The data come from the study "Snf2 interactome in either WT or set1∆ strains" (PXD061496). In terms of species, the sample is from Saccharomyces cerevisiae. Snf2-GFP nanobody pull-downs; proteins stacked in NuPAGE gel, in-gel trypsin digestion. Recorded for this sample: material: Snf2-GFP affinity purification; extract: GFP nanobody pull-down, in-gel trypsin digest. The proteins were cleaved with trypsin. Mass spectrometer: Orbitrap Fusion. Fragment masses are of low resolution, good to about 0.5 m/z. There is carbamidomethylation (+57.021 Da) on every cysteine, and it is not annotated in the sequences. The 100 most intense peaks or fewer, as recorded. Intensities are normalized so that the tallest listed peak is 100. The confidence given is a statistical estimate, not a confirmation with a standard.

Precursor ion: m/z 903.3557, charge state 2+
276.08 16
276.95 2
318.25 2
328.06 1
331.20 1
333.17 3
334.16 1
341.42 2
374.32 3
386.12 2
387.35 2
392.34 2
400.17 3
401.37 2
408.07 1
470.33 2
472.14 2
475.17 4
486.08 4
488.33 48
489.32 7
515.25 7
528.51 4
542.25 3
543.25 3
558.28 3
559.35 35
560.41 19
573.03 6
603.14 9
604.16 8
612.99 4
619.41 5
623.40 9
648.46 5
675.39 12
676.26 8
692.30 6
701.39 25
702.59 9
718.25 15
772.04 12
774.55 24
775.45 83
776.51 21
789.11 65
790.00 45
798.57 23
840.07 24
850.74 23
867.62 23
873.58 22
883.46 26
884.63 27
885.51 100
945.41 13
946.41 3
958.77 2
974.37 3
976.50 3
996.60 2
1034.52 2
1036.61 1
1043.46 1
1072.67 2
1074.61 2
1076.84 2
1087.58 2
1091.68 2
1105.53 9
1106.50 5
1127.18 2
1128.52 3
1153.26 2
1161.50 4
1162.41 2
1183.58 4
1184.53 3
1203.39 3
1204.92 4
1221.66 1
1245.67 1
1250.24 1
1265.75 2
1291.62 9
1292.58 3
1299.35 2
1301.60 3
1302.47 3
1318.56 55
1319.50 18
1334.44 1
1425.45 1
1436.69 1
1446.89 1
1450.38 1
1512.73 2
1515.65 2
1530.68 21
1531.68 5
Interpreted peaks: nothing assigned
Likeliest peptide: no peptide assigned
Neutral mass: 1804.697 Da